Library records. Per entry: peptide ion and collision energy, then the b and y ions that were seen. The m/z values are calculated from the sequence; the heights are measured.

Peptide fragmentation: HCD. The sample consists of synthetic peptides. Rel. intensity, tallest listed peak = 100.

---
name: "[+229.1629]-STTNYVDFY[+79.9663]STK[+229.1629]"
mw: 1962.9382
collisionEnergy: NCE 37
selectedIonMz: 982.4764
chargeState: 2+
mz_array: [633.34, 1010.50, 376.28, 796.40, 954.45, 564.36, 317.20, 418.25, 895.47, 1069.48, 477.32, 519.30, 807.39, 1157.57, 1168.55, 1331.61, 1400.60, 1445.66, 1546.70]
intensity_array: [100, 100, 93, 85, 73, 61, 57, 50, 50, 47, 46, 38, 33, 25, 20, 11, 7, 7, 6]
ion: ["b4+", "b7+", "y1+", "b5+", "y5+", "y3+", "b1+", "b2+", "b6+", "y6+", "y2+", "b3+", "y4+", "b8+", "y7+", "y8+", "b9+", "y9+", "y10+"]

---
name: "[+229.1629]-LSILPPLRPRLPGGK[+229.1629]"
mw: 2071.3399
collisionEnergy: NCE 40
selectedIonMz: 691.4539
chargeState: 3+
mz_array: [700.46, 656.45, 430.29, 543.37, 376.28, 343.25, 587.37, 708.95, 865.55, 477.31, 953.61, 765.50, 686.95, 560.38, 490.32, 1416.90, 822.04, 433.30, 660.43, 856.56, 294.19, 963.64, 753.51, 1372.90]
intensity_array: [100, 98, 87, 86, 75, 70, 69, 60, 36, 22, 21, 20, 14, 12, 9, 9, 8, 7, 7, 6, 5, 5, 4, 3]
ion: ["y5+", "b4+", "b2+", "b3+", "y1+", "b1+", "y4+", "y11++", "y14++", "y7++", "y7+", "y12++", "b10++", "b8++", "y3+", "y11+", "y13++", "y2+", "y10++", "y6+", "y4++", "b7+", "b5+", "b10+"]

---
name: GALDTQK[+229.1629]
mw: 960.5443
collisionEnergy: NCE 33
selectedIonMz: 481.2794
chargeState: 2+
mz_array: [376.28, 605.38, 720.41, 504.33, 242.15, 129.07, 357.18, 458.22]
intensity_array: [100, 55, 55, 45, 14, 10, 7, 7]
ion: ["y1+", "y3+", "y4+", "y2+", "b3+", "b2+", "b4+", "b5+"]

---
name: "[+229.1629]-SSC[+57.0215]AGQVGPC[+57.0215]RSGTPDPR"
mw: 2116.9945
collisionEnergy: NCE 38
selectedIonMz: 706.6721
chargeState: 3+
mz_array: [272.17, 923.92, 175.12, 820.38, 817.88, 919.45, 317.20, 564.26, 635.30, 404.23, 692.32, 695.33, 976.47]
intensity_array: [100, 67, 12, 4, 3, 3, 2, 2, 2, 1, 1, 1, 1]
ion: ["y2+", "b16++", "y1+", "b6+", "b14++", "b7+", "b1+", "b3+", "b4+", "b2+", "b5+", "b11++", "b8+"]

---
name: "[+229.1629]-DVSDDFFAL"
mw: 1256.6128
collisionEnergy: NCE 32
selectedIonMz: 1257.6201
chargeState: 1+
mz_array: [761.35, 646.32, 908.42, 1055.49, 345.20, 1126.53, 444.27, 531.30]
intensity_array: [100, 43, 40, 36, 29, 21, 20, 11]
ion: ["b5+", "b4+", "b6+", "b7+", "b1+", "b8+", "b2+", "b3+"]

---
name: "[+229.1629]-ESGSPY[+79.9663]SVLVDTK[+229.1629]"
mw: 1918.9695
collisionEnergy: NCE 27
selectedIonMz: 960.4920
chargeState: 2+
mz_array: [477.32, 590.30, 1330.69, 1443.66, 592.35, 359.21, 376.28, 446.24, 691.42, 503.27, 804.50, 1229.57, 1328.63, 1561.77, 990.60, 1116.48, 1474.74, 1417.72, 665.85, 903.57, 1017.41]
intensity_array: [100, 79, 33, 33, 26, 25, 19, 18, 15, 14, 13, 10, 9, 8, 6, 6, 6, 4, 3, 3, 3]
ion: ["y2+", "b4+", "y9+", "b11+", "y3+", "b1+", "y1+", "b2+", "y4+", "b3+", "y5+", "b9+", "b10+", "y12+", "y7+", "b8+", "y11+", "y10+", "y9++", "y6+", "b7+"]

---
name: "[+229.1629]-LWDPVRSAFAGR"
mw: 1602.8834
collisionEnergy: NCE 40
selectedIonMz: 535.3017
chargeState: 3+
mz_array: [480.77, 644.36, 608.32, 343.25, 175.12, 529.33, 521.28, 450.25, 382.71, 303.18, 651.36, 232.14, 432.25, 577.83, 715.39, 741.41, 498.80, 840.48]
intensity_array: [100, 63, 20, 18, 14, 8, 6, 5, 4, 3, 3, 2, 2, 2, 2, 2, 1, 1]
ion: ["y9++", "b3+", "y6+", "b1+", "y1+", "b2+", "y5+", "y4+", "y7++", "y3+", "b9++", "y2+", "y8++", "b8++", "b11++", "b4+", "b6++", "b5+"]

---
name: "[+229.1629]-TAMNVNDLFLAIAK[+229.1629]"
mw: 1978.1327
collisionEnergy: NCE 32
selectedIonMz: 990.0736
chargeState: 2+
mz_array: [447.31, 975.48, 376.28, 631.43, 1004.67, 560.40, 647.34, 402.26, 746.41, 1088.56, 533.30, 1235.63, 331.22, 744.52, 891.59, 1233.74, 1419.75, 1348.71, 1532.83, 860.45, 1446.85, 1119.70, 1332.81, 1603.87, 1648.93, 1577.89]
intensity_array: [100, 95, 82, 62, 55, 54, 54, 45, 45, 45, 43, 40, 38, 38, 34, 34, 34, 32, 22, 19, 16, 13, 12, 12, 10, 9]
ion: ["y2+", "b7+", "y1+", "y4+", "y7+", "y3+", "b4+", "b2+", "b5+", "b8+", "b3+", "b9+", "b1+", "y5+", "y6+", "y9+", "b11+", "b10+", "b12+", "b6+", "y11+", "y8+", "y10+", "b13+", "y13+", "y12+"]

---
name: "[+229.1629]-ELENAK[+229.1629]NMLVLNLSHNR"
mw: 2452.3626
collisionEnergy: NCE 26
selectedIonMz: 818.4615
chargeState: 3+
mz_array: [751.43, 694.88, 800.96, 853.46, 629.36, 359.21, 1140.13, 175.12, 914.52, 952.53, 572.34, 740.38, 857.50, 1048.09, 1065.62, 513.25, 601.34, 927.02, 1310.70, 472.30, 715.38, 971.07, 1196.66, 289.16, 426.22, 626.34, 834.48, 870.00, 991.54, 1014.58, 1083.11]
intensity_array: [100, 83, 83, 78, 67, 61, 61, 56, 56, 56, 44, 44, 39, 39, 39, 33, 33, 33, 28, 22, 22, 22, 22, 17, 17, 17, 17, 17, 17, 17, 6]
ion: ["b9++", "b8++", "b10++", "y7+", "b7++", "b1+", "b16++", "y1+", "b12++", "y8+", "b6++", "y6+", "b11++", "y16++", "y9+", "y4+", "b3+", "y14++", "y11+", "b2+", "b4+", "b13++", "y10+", "y2+", "y3+", "y5+", "y12++", "y13++", "y15++", "b14++", "b15++"]

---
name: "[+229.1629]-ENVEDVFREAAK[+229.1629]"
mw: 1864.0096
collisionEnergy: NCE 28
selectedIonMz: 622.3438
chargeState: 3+
mz_array: [525.32, 816.39, 582.83, 609.82, 647.39, 447.31, 518.35, 376.28, 701.37, 753.91, 915.46, 359.21, 674.34, 745.38, 572.32, 402.25, 475.78, 696.89, 709.86, 1062.53, 473.26]
intensity_array: [100, 32, 17, 11, 11, 7, 7, 6, 6, 6, 6, 4, 4, 4, 3, 2, 2, 2, 2, 2, 1]
ion: ["y7++", "b5+", "y8++", "b8++", "y4+", "y2+", "y3+", "y1+", "b4+", "y11++", "b6+", "b1+", "b9++", "b11++", "b3+", "y5++", "y6++", "y10++", "b10++", "b7+", "b2+"]

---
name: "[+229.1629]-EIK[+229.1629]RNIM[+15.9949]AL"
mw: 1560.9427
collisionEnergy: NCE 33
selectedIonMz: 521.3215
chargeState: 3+
mz_array: [472.30, 203.14, 132.10, 359.21, 415.28, 493.33, 680.41, 602.38, 350.17, 606.90, 550.35, 545.83]
intensity_array: [100, 88, 74, 45, 43, 43, 33, 31, 21, 17, 14, 7]
ion: ["b2+", "y2+", "y1+", "b1+", "b3++", "b4++", "b7++", "y8++", "y3+", "b6++", "b5++", "y7++"]

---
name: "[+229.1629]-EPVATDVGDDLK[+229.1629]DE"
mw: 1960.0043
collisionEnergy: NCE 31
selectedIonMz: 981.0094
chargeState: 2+
mz_array: [359.21, 848.46, 733.43, 842.45, 907.48, 1119.57, 555.33, 626.37, 1020.50, 801.91, 963.48, 1228.59, 849.97, 1602.81, 620.35, 1113.56, 727.42, 941.51, 1406.68, 456.27, 1234.60, 1335.65, 998.54]
intensity_array: [100, 34, 33, 30, 24, 18, 17, 15, 15, 13, 11, 11, 10, 9, 8, 8, 7, 7, 6, 5, 5, 5, 2]
ion: ["b1+", "y5+", "y4+", "b6+", "b13++", "y8+", "b3+", "b4+", "y7+", "y13++", "y6+", "b10+", "b12++", "y13+", "y3+", "b9+", "b5+", "b7+", "y11+", "b2+", "y9+", "y10+", "b8+"]

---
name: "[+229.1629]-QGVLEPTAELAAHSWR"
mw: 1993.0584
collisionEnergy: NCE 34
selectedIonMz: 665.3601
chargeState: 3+
mz_array: [756.45, 727.36, 627.40, 514.32, 656.33, 840.45, 585.29, 619.82, 969.49, 448.23, 1040.53, 1154.63, 293.15, 420.73, 1238.63, 175.12, 364.19, 1141.57, 328.67, 520.77, 954.55, 358.23, 415.25, 361.20, 485.25, 1025.58, 571.29, 853.50, 1409.78]
intensity_array: [100, 47, 46, 38, 33, 24, 20, 19, 18, 17, 12, 11, 9, 9, 9, 7, 7, 7, 6, 6, 6, 5, 5, 4, 4, 4, 3, 1, 1]
ion: ["b5+", "y6+", "b4+", "b3+", "y5+", "y7+", "y4+", "y11++", "y8+", "y3+", "y9+", "b9+", "y4++", "y7++", "y11+", "y1+", "y6++", "y10+", "y5++", "y9++", "b7+", "b1+", "b2+", "y2+", "y8++", "b8+", "y10++", "b6+", "b12+"]